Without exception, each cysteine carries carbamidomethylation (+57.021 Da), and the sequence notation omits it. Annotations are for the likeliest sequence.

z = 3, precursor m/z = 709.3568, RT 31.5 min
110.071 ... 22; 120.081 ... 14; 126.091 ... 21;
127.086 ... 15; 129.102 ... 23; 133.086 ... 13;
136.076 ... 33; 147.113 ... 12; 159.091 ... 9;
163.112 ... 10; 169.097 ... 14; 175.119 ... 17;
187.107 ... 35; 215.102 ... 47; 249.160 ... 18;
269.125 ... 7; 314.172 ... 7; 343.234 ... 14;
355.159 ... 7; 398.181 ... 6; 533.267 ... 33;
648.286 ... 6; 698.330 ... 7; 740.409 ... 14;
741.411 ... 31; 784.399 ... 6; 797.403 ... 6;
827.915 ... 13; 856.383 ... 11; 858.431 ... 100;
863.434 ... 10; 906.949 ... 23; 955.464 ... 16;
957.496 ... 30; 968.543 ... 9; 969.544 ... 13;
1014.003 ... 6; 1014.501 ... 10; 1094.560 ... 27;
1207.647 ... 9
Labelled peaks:
y8 858.43
b2 215.10
a2 187.11
y5 533.27
y9 957.50
y10 1094.56
y17^2+ 906.95
Imm-H 110.07
y1 175.12
y15^2+ 827.92
y16^2+ 863.43
b10-H2O 1014.50
y11 1207.65
b3 314.17
b15^2+ 797.40
y19^2+ 1014.00
y14^2+ 784.40
Putative peptide: VDVSASCSLLHVPLDTGAER
Estimated confidence: 0.99
Mods: only the fixed ones | Error: +0.6 ppm | Cleavages seen: 12 of 19 | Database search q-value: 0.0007 | Protein match: 5-methyltetrahydropteroyltriglutamate--homocysteine methyltransferase (metE, Q93J59) | Neutral mass: 2125.049 Da | Order not fixed by the main ion series: C7-L9, P13-D15, T16-E19

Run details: Material from Streptomyces coelicolor was analysed. The study maps lysine acetylation and succinylation in Streptomyces coelicolor and tests how deleting the sirtuin-type deacylases CobB1 and CobB2 changes them. Wild type was profiled for the acetylome, and wild type, ∆SccobB1 and ∆SccobB2 were quantified in three biological replicates after antibody enrichment of acetylated or succinylated peptides. The sample: strain: M145; material: mycelium cells; medium: TSB with 50 mM glucose; time: log phase, 2 days. Cleaved with trypsin. Instrument: Q Exactive HF-X, HCD.